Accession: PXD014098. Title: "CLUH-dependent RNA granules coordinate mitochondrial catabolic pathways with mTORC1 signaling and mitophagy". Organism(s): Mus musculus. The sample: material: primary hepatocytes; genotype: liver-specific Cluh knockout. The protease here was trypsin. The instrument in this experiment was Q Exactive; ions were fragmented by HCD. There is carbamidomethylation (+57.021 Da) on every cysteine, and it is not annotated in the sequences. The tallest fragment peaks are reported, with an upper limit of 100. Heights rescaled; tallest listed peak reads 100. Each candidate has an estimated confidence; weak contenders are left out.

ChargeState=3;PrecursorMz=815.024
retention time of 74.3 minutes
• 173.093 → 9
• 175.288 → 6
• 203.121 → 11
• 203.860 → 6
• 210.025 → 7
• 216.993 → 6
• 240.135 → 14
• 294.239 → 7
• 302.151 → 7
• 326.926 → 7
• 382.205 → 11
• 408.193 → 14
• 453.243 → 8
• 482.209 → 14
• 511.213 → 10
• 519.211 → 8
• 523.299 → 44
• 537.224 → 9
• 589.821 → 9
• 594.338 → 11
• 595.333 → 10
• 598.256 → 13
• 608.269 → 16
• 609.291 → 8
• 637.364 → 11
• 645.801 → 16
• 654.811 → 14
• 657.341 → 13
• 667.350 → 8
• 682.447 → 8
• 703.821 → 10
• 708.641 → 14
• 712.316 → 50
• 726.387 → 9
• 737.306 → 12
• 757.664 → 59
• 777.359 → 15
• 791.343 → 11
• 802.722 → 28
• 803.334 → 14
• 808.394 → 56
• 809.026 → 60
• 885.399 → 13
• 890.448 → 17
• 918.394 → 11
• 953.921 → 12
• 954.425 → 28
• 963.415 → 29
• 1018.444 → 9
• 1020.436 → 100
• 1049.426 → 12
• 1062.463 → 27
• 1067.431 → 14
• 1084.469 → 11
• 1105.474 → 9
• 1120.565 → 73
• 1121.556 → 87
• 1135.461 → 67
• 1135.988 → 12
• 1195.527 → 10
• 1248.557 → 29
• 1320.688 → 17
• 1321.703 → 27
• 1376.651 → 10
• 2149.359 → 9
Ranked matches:
- ATFGCHETYKLDGPEEAECTK, 0.99
Chemical formula: C103H155N27O38S2 | Calculated mass: 2442.0468 Da | Explained intensity: 52% | Backbone bonds with an ion: 13 of 20 | Neutral mass: 2442.050 Da
Fragment assignments:
173.093 → b2
302.151 → b3-H2O
408.193 → y3
482.209 → y8^2
519.211 → b5-H2O
537.224 → y4
598.256 → b10^2
608.269 → y5
645.801 → b11-H2O^2
654.811 → b11^2
708.641 → y18^3
712.316 → b12^2
737.306 → y6
757.664 → y19^3
791.343 → y20^3
809.026 → prec-H2O^3
885.399 → y15^2
918.394 → b16^2
953.921 → b17^2
963.415 → y8
1018.444 → b18^2
1020.436 → y9
1049.426 → b9-H2O
1062.463 → y18^2
1067.431 → b9
1135.461 → y10
1135.988 → y19^2
1195.527 → b10
1248.557 → y11
1376.651 → y12